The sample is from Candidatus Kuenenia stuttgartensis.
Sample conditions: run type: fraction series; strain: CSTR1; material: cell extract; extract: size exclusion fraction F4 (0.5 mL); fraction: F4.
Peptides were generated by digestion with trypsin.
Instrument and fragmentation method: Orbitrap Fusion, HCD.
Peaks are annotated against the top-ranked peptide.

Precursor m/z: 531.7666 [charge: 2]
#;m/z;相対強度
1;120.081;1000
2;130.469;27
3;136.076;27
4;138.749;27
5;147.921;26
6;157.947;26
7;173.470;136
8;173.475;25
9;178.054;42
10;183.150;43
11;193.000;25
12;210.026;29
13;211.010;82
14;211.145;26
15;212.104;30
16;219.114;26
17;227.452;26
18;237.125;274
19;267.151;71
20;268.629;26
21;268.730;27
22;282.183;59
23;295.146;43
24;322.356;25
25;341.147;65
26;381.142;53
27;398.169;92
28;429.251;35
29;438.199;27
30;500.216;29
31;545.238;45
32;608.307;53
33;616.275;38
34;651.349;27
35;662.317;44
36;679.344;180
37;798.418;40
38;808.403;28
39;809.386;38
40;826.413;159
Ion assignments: 120.081 [imm(F)]; 237.125 [y2]; 679.344 [b7]; 826.413 [b8]; 398.169 [b4]; 267.151 [FF-CO internal]; 341.147 [PNE internal]; 282.183 [PIA internal]; 381.142 [b4-NH3]; 608.307 [b6]; 662.317 [b7-NH3]; 183.150 [PI-CO internal]; 295.146 [FF internal]; 798.418 [a8]; 809.386 [b8-NH3]; 429.251 [PIAF internal]; 212.104 [PN internal]; 808.403 [b8-H2O]; 438.199 [PNEP internal]; 651.349 [a7]; 211.145 [PI internal]; 219.114 [y2-H2O]
Proposed sequence: GPNEPIAFFA 80% / anything else 20%
Neutral mass: 1061.519 Da